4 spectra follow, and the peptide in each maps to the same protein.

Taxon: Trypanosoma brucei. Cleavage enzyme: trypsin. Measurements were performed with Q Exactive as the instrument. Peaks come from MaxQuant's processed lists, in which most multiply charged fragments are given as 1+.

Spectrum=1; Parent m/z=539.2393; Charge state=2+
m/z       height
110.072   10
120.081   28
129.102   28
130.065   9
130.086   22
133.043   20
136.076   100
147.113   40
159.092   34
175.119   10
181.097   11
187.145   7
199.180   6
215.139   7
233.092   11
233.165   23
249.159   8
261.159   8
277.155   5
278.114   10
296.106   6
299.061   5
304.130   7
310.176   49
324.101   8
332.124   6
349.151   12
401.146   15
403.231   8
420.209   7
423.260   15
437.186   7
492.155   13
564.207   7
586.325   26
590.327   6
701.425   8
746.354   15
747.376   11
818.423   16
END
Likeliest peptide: (-17.03)-QGYC(+57.02)YLYK
ID confidence: 0.99
Alternatives: -
Peak annotations: 129.102 is y1-18; 130.086 is y1-17; 133.043 is C(cam) immonium; 136.076 is Y immonium; 147.113 is y1; 249.159 is internal YL-28; 277.155 is internal YL; 296.106 is internal YC(+57.02)-28; 304.130 is a3; 310.176 is y2; 324.101 is internal YC(+57.02); 332.124 is b3; 423.260 is y3; 437.186 is internal C(+57.02)YL; 492.155 is b4; 586.325 is y4; 746.354 is y5

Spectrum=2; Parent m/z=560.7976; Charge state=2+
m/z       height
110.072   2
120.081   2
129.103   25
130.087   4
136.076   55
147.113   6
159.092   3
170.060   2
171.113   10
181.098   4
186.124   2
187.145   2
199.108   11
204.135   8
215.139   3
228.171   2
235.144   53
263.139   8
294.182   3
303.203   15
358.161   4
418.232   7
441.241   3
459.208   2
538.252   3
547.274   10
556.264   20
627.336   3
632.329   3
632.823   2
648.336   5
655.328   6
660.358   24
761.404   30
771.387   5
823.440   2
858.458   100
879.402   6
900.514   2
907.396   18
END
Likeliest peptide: YVPTLEDVGK
ID confidence: 0.99
Alternatives: -
Peak annotations: 129.103 is y1-18; 130.087 is y1-17; 136.076 is Y immonium; 147.113 is y1; 171.113 is internal PT-28; 181.098 is internal PT-18; 186.124 is y2-18; 187.145 is internal TL-28; 199.108 is internal PT; 204.135 is y2; 215.139 is internal TL; 235.144 is a2; 263.139 is b2; 303.203 is y3; 358.161 is internal LED; 418.232 is y4; 459.208 is internal TLED; 547.274 is y5; 556.264 is internal PTLED; 655.328 is internal PTLEDV; 660.358 is y6; 761.404 is y7; 858.458 is y8

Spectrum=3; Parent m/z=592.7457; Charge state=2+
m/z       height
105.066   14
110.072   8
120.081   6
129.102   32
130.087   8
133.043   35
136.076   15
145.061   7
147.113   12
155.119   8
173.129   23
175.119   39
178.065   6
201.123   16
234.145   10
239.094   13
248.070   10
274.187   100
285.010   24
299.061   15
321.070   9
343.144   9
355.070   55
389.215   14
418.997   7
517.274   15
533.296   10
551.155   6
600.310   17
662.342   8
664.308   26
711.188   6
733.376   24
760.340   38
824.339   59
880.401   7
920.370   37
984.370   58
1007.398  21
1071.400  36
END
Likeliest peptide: LSC(+57.02)C(+57.02)M(+15.99)QDVR
ID confidence: 0.99
Alternatives: -
Peak annotations: 133.043 is C(cam) immonium; 173.129 is a2; 175.119 is y1; 201.123 is b2; 248.070 is internal SC(+57.02); 274.187 is y2; 321.070 is internal C(+57.02)C(+57.02); 343.144 is b3-18; 389.215 is y3; 517.274 is y4; 551.155 is internal C(+57.02)M(+15.99)QD; 600.310 is y5-64; 664.308 is y5; 760.340 is y6-64; 824.339 is y6; 920.370 is y7-64; 984.370 is y7; 1007.398 is y8-64; 1071.400 is y8

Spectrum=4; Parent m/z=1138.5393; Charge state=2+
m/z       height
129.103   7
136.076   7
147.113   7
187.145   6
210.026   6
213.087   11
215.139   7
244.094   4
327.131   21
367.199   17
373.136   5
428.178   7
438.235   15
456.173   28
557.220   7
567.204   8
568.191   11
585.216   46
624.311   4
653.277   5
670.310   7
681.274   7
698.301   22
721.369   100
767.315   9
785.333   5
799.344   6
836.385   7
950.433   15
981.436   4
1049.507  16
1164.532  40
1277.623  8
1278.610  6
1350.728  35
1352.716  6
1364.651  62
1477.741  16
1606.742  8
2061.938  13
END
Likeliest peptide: ITPDNEEISIDVNDPWAGYK
ID confidence: 0.99
Alternatives: -
Peak annotations: 129.103 is y1-18; 136.076 is Y immonium; 147.113 is y1; 187.145 is a2; 213.087 is internal PD; 215.139 is b2; 244.094 is internal NE; 327.131 is internal PDN; 367.199 is y3; 373.136 is internal NEE; 428.178 is internal TPDN; 438.235 is y4; 456.173 is internal PDNE; 585.216 is internal PDNEE; 624.311 is y5; 653.277 is b6-17; 670.310 is b6; 698.301 is internal PDNEEI; 721.369 is y6; 799.344 is b7; 836.385 is y7; 950.433 is y8; 1049.507 is y9; 1164.532 is y10; 1277.623 is y11; 1364.651 is y12; 1477.741 is y13; 2061.938 is y18

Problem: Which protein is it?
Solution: Uncharacterized protein (Tb11.01.8770, Q380Y7).

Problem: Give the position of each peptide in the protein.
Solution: LSCCMQDVR (262-270), QGYCYLYK (360-367), ITPDNEEISIDVNDPWAGYK (483-502), YVPTLEDVGK (597-606).

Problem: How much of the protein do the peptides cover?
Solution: 5% of the protein: 47 of 1004 residues.